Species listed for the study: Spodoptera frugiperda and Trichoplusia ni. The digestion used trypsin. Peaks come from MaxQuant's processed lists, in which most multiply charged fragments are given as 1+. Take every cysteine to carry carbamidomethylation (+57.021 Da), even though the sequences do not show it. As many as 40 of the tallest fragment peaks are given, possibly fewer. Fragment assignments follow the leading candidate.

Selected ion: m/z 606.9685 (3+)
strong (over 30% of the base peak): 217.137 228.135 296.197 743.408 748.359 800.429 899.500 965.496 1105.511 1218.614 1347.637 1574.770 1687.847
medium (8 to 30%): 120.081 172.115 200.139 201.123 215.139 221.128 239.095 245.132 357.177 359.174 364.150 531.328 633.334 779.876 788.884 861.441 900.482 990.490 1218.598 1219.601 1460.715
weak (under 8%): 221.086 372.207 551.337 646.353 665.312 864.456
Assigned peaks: internal LN-CO (200.139); a2 (217.137); internal LN (228.135); b2 (245.132); internal NLE (357.177); b3 (359.174); y5 (633.334); y11-H2O^2 (665.312); y6 (748.359); y7 (861.441); y8 (990.490); y9 (1105.511); y10 (1218.598); y10 isotope (1219.601); y11 (1347.637); y12 (1460.715); y13 (1574.770); y14 (1687.847)
Likeliest peptide: MLNLELDEIDSQRDK
Certainty: 0.99
Theoretical neutral mass: 1817.8829 Da
Intensity explained: 58%
Cleavages seen: 10 of 14
Protein's organism: Trichoplusia ni